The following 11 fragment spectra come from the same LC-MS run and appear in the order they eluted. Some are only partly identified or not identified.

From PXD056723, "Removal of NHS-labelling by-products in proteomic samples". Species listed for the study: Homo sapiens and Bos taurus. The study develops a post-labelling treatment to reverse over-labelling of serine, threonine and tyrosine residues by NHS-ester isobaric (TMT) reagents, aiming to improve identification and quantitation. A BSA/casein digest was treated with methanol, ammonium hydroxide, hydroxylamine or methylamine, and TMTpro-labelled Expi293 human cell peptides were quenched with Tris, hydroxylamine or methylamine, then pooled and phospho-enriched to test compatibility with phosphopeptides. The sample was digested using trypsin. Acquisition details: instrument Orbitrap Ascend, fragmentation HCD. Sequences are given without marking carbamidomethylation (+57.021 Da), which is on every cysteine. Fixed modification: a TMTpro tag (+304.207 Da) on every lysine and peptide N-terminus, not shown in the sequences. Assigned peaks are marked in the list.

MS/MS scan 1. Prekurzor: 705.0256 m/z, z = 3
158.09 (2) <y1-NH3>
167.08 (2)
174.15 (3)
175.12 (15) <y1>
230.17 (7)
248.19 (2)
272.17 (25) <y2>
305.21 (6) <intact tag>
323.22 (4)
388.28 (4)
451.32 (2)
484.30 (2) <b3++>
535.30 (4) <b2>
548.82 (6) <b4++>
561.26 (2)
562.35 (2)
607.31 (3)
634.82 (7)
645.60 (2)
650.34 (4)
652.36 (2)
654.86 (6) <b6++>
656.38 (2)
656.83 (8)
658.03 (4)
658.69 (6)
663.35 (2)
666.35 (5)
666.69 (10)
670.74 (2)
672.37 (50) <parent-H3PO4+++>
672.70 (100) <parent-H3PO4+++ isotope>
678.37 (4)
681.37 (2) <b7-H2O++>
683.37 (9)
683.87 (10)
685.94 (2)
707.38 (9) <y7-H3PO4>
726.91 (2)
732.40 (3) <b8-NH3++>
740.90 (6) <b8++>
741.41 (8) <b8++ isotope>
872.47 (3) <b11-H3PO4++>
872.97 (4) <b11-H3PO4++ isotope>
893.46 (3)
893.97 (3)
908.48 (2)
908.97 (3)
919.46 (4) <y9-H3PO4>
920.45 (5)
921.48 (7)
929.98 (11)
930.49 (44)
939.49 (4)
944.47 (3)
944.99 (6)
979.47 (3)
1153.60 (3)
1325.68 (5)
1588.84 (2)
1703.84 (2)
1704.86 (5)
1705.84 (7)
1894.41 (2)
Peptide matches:
1) TEKEPDATPPS[Phospho]PR, probability 0.75
2) TEKEPDAT[Phospho]PPSPR, probability 0.25
The peaks do not settle the modification site.
From protein: DNA excision repair protein ERCC-5 (ERCC5, P28715)
Protein positions: 331-343

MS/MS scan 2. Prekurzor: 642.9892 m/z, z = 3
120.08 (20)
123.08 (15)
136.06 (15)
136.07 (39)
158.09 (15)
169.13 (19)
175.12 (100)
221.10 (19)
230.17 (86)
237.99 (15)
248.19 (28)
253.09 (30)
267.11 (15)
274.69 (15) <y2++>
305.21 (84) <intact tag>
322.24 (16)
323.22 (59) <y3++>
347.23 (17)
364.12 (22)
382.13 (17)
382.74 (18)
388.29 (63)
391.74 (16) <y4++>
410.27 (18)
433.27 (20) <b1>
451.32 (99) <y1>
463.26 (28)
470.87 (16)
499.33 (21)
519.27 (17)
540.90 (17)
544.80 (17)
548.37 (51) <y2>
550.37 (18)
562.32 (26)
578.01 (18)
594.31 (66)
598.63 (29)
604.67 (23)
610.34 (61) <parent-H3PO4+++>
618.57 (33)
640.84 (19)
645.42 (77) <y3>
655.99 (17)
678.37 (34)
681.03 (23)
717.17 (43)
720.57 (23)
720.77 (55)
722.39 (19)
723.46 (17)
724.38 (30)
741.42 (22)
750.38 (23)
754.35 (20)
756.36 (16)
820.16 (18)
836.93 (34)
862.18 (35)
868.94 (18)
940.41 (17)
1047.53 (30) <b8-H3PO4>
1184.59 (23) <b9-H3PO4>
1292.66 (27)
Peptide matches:
1) QS[Phospho]NSSSGLHPPK, probability 0.65
2) QSNS[Phospho]SSGLHPPK, probability 0.15
3) QSNSS[Phospho]SGLHPPK, probability 0.05
The peaks do not settle the modification site.
From protein: DmX-like protein 1 (DMXL1, Q9Y485)
Protein positions: 1268-1279

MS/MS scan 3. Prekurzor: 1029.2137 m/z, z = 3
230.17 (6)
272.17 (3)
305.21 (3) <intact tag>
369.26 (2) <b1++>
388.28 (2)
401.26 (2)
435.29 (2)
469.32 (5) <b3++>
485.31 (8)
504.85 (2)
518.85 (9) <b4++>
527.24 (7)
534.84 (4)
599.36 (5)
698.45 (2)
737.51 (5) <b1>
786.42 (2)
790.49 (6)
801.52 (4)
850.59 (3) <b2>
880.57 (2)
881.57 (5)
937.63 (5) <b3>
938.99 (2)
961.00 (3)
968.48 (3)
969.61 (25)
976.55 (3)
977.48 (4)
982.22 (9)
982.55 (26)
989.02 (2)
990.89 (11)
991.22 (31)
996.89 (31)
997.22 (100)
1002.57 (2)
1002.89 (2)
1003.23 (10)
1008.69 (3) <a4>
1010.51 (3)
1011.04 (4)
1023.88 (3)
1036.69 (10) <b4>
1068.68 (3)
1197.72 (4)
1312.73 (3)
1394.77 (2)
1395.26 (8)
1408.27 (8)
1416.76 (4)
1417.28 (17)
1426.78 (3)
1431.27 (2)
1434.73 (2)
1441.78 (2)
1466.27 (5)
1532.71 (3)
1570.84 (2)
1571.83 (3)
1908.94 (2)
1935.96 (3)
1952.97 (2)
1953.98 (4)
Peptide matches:
1) KLSVSENKES[Phospho]LTEDASEAR, probability 0.25
2) KLSVS[Phospho]ENKESLTEDASEAR, probability 0.15
3) KLSVSENKESLTEDAS[Phospho]EAR, probability 0.10
4) KLSVSENKESLT[Phospho]EDASEAR, probability 0.10
The peaks do not settle the modification site.

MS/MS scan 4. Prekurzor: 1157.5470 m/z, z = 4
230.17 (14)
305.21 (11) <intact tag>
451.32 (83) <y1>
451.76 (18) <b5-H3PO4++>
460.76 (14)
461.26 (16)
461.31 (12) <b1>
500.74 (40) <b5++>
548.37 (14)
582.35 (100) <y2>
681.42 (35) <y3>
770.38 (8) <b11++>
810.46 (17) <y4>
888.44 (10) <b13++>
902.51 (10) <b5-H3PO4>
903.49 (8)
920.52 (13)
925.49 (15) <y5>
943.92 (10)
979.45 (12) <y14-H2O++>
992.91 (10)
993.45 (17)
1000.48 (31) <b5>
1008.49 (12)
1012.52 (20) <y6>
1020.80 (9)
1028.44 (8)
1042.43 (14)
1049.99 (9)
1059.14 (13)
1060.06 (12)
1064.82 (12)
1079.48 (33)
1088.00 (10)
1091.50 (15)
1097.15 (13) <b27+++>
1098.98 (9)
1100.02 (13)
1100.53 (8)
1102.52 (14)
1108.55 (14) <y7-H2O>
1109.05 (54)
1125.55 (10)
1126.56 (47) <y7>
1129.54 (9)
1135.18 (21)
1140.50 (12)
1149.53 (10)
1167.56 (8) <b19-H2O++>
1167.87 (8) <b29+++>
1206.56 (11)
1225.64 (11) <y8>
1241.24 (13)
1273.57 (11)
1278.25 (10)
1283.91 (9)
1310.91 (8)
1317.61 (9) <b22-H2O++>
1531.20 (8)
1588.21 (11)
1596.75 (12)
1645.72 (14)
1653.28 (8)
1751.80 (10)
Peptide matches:
1) RRTS[Phospho]DPSAAVNHVSSTTSLGENYEDDDLVNSDEVMK, probability 0.30
2) RRT[Phospho]SDPSAAVNHVSSTTSLGENYEDDDLVNSDEVMK, probability 0.25
3) RRTSDPS[Phospho]AAVNHVSSTTSLGENYEDDDLVNSDEVMK, probability 0.20
The peaks do not settle the modification site.

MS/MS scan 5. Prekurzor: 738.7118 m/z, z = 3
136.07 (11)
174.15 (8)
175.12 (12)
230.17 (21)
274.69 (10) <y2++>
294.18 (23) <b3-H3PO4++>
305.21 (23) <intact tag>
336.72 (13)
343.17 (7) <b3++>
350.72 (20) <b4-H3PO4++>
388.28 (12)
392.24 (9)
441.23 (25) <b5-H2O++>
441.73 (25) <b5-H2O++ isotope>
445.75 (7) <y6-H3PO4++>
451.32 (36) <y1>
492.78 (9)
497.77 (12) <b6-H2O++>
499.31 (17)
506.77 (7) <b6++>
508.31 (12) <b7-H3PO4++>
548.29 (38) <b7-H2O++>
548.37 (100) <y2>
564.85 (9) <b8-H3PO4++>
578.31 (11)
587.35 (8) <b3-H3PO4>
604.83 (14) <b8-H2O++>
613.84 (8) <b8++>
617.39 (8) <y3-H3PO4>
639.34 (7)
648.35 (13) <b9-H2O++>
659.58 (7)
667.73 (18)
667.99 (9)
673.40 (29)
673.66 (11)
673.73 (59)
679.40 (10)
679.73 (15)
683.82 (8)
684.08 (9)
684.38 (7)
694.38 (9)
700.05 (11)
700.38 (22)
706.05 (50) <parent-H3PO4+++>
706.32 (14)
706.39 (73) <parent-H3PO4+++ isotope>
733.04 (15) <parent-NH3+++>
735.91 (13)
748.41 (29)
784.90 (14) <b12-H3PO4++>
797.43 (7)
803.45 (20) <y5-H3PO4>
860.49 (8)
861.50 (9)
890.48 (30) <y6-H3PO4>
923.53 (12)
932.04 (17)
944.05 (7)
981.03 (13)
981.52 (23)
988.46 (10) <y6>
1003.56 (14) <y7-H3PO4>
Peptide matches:
1) RGS[Phospho]LTLTISGES[Phospho]PK, probability 0.98
Mods: phosphorylation on S3 and phosphorylation on S12
Calculated monoisotopic mass: 2213.1355 Da
Backbone bonds with an ion: 5 of 13
From protein: Protein FAM83H (FAM83H, Q6ZRV2)
Protein positions: 934-947
Order taken from the database: R1-S3, L4-L6, T7-I8, S9-S12

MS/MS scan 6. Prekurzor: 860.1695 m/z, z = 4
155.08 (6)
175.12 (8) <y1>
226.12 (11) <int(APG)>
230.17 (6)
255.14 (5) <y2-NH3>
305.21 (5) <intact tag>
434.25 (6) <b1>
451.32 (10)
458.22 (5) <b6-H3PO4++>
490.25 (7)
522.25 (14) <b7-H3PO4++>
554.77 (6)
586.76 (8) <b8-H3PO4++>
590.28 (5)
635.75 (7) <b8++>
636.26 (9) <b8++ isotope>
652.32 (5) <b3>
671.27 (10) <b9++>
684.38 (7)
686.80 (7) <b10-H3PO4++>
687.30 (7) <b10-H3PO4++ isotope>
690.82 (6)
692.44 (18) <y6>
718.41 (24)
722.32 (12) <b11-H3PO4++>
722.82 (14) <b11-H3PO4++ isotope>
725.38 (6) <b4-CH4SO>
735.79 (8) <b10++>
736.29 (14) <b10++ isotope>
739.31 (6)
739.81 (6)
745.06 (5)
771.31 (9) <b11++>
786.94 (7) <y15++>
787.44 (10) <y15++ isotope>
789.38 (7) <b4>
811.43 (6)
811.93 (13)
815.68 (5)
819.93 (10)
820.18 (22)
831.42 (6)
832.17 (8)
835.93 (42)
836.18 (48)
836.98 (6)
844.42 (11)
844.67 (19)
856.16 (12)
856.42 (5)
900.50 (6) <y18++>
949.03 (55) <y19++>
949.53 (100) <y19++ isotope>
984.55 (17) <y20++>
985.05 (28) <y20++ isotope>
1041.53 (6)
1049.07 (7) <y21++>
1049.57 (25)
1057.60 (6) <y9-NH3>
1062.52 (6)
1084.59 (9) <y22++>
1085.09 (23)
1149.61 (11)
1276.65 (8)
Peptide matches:
1) EM[Oxidation]AHGS[Phospho]QEAEAPGAVAGAAEVPREPPILPR, probability 0.90
Mods: oxidation on M2 and phosphorylation on S6
Calculated monoisotopic mass: 3436.6771 Da
Backbone bonds with an ion: 11 of 29
From protein: NudC domain-containing protein 3 (NUDCD3, Q8IVD9)
Protein positions: 141-170
Order taken from the database: M2-A3, G5-E8, G13-V15, A16-E24, P25-P29

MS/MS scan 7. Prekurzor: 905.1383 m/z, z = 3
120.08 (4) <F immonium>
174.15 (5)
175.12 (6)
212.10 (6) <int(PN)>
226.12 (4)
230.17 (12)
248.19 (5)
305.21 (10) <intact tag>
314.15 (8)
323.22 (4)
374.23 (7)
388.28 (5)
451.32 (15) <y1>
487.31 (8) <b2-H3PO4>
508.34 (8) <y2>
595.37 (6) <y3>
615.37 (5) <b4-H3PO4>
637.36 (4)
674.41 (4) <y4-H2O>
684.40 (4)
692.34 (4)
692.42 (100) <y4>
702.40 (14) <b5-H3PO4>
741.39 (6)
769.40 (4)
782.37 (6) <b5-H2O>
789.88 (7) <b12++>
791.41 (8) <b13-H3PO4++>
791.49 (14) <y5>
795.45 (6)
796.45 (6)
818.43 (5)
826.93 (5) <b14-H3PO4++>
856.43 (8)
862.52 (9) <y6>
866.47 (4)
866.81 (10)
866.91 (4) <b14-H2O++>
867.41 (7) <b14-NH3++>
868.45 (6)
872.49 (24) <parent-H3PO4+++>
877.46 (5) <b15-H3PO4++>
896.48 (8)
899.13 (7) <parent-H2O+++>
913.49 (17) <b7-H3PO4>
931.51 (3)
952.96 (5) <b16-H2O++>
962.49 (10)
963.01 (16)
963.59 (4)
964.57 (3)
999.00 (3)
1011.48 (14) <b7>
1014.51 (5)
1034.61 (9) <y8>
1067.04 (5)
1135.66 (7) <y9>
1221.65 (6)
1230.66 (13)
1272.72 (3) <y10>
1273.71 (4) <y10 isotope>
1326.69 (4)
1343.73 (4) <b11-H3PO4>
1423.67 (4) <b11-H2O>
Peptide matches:
1) S[Phospho]IGASPNPFSVHTATAVPSGK, probability 0.98
Mods: phosphorylation on S1
Calculated monoisotopic mass: 2712.4133 Da
Backbone bonds with an ion: 10 of 20
From protein: DNA polymerase alpha catalytic subunit (POLA1, P09884)
Protein positions: 186-206
Order taken from the database: S1-N7, P8-V11, A14-T15

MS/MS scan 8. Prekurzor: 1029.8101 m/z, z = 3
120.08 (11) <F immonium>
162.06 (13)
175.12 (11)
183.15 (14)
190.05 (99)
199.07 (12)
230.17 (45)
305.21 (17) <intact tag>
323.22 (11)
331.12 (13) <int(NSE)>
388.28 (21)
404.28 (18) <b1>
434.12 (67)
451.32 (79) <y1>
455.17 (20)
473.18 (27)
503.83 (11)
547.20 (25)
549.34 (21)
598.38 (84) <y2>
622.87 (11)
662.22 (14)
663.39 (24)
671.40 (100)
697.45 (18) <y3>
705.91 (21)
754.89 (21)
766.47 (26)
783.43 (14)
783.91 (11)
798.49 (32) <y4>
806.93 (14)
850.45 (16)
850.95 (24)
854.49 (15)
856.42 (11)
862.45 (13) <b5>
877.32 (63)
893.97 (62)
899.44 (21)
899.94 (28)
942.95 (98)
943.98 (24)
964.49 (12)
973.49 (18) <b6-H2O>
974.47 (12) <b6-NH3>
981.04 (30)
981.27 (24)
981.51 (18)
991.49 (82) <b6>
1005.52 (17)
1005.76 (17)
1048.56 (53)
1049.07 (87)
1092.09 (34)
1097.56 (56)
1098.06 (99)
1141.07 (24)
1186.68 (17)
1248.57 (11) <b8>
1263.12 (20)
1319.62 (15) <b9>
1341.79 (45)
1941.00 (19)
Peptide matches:
1) VEQNSEPCAGSSSES[Phospho]DLQTVFK, probability 0.30
2) VEQNSEPCAGS[Phospho]SSESDLQTVFK, probability 0.20
3) VEQNSEPCAGSS[Phospho]SESDLQTVFK, probability 0.20
4) VEQNSEPCAGSSS[Phospho]ESDLQTVFK, probability 0.15
The peaks do not settle the modification site.
From protein: Putative E3 ubiquitin-protein ligase UBR7 (UBR7, Q8N806)
Protein positions: 253-274

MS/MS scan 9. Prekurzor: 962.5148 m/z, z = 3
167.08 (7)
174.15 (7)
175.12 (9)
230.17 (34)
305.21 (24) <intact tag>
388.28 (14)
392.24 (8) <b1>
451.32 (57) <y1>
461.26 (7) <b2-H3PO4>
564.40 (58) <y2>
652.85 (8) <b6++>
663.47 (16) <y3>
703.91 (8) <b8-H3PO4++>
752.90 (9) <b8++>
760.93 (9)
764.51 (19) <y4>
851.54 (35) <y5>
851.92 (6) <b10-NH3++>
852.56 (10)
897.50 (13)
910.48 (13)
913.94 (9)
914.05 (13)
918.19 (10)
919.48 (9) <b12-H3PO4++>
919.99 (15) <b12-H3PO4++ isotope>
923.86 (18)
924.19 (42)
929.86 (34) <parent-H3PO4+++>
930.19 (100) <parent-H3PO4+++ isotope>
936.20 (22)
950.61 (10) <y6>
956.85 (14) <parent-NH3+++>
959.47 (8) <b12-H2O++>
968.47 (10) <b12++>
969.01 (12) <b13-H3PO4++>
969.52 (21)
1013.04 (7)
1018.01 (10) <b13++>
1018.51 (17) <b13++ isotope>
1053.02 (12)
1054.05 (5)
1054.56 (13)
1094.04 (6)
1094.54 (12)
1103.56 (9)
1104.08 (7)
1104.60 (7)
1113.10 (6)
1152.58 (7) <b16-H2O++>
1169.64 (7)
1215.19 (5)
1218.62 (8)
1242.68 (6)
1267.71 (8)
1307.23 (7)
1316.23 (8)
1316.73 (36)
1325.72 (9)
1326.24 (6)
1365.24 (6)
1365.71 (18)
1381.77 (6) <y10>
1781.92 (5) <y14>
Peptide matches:
1) SS[Phospho]LKAEAENTSEVSTVLK, probability 0.90
2) S[Phospho]SLKAEAENTSEVSTVLK, probability 0.05
The peaks do not settle the modification site.
Mods: phosphorylation on S2
Calculated monoisotopic mass: 2884.5616 Da
Backbone bonds with an ion: 10 of 17
From protein: Serine/threonine-protein kinase N1 (PKN1, Q16512)
Protein positions: 379-396
Order taken from the database: S2-K4, A5-E6, A7-E8, N9-E12

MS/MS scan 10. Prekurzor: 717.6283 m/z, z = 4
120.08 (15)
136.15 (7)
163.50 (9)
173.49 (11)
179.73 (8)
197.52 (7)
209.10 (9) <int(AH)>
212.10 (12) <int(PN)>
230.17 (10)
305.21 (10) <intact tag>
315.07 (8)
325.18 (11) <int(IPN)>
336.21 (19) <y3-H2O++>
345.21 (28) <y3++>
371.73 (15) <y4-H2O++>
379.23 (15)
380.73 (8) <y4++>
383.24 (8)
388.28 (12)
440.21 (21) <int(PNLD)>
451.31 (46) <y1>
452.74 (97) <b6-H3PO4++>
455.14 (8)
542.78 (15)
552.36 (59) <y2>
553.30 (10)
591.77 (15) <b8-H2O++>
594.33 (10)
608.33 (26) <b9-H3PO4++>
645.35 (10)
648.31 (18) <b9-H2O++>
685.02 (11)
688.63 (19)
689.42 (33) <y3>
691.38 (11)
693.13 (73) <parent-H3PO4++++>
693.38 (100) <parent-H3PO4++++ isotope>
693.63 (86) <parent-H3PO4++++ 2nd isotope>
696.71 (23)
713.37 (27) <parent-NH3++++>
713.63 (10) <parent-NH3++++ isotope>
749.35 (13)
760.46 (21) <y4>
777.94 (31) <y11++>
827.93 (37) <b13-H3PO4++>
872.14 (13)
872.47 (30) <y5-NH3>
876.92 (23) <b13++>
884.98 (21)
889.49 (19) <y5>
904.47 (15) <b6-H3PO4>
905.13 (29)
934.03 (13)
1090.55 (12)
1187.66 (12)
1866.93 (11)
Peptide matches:
1) SRESAS[Phospho]PTIPNLDLLEAHTK, probability 0.80
2) SRES[Phospho]ASPTIPNLDLLEAHTK, probability 0.05
The peaks do not settle the modification site.
From protein: Lysine-specific demethylase PHF2 (PHF2, O75151)
Protein positions: 534-553

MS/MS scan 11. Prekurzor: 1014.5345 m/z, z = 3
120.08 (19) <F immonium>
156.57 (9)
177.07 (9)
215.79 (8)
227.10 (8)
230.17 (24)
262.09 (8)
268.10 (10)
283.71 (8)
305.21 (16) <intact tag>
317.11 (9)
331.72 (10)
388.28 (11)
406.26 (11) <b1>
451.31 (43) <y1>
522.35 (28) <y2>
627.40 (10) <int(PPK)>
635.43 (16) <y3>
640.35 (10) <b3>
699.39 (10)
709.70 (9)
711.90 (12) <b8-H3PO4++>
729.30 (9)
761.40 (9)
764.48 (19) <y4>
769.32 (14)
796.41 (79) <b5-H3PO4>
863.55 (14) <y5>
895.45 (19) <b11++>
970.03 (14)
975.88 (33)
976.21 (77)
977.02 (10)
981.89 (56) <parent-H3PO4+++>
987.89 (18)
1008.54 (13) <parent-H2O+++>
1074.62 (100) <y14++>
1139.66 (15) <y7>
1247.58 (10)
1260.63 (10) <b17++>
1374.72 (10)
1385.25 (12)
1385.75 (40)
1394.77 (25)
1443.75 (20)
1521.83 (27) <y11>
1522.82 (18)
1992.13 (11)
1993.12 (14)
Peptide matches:
1) TFSSS[Phospho]PPKPGDIFEVELAK, probability 0.80
2) TFSS[Phospho]SPPKPGDIFEVELAK, probability 0.10
The peaks do not settle the modification site.
From protein: Tyrosine-protein phosphatase non-receptor type 13 (PTPN13, Q12923)
Protein positions: 1355-1373